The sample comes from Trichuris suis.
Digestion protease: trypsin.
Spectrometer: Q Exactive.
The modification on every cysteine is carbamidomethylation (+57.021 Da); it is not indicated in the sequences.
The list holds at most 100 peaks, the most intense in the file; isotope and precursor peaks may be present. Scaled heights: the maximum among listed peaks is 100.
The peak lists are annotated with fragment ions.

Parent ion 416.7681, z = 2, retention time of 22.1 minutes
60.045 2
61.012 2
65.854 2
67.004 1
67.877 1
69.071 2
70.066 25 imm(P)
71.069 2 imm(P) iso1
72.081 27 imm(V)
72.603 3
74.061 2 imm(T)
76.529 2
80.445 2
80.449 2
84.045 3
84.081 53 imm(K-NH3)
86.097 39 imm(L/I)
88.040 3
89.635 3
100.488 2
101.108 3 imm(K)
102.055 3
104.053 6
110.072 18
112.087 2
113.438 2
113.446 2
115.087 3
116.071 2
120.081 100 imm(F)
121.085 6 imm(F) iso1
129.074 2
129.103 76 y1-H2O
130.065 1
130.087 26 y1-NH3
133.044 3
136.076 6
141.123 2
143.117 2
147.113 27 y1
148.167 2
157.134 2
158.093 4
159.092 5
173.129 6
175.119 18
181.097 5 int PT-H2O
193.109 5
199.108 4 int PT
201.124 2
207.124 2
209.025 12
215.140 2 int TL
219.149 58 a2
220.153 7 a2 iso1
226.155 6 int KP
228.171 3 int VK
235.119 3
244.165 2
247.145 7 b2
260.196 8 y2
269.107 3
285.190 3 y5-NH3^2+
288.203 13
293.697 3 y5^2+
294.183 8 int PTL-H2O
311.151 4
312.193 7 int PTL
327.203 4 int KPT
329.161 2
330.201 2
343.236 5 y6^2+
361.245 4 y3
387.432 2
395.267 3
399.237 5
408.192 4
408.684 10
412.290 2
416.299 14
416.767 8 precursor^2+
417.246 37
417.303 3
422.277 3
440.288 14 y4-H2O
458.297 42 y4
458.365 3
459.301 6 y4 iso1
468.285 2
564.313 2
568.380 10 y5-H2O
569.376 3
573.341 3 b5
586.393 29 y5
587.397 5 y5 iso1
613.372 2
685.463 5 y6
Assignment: FVKPTLK (99%)
Modified residues: none; Elemental formula: C41H69N9O9; Source protein: Troponin (M513_05582, A0A085M8D0); Protein positions: 212-218; Order taken from the database: none